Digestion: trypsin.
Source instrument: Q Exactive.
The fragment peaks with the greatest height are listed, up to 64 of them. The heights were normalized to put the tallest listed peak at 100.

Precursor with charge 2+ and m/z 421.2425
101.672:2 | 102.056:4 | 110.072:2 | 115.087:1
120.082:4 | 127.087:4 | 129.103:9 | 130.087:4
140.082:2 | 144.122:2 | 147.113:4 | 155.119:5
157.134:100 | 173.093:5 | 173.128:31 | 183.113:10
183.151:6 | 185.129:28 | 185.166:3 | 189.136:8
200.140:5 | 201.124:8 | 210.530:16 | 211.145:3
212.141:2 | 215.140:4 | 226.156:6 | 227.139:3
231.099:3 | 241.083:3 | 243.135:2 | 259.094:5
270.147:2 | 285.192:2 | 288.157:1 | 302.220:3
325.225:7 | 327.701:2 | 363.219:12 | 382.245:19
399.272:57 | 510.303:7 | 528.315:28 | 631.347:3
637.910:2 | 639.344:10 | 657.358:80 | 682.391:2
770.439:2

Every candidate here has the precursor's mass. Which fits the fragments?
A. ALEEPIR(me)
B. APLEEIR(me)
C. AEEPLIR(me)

The answer is A, ALEEPIR(me). The number of matched b and y ions is 7 for A, 3 for B and 3 for C.

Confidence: probable
Assigned peaks: 102.056 Imm-E, 157.134 a2, 183.151 int PI-CO, 185.129 b2, 189.136 y1, 211.145 int PI, 215.140 int LE-CO, 231.099 int EE-CO, 241.083 int EE-H2O, 243.135 int LE, 259.094 int EE, 285.192 y2-NH3, 302.220 y2, 382.245 y3-NH3, 399.272 y3, 510.303 y4-H2O, 528.315 y4, 639.344 y5-H2O, 657.358 y5, 770.439 y6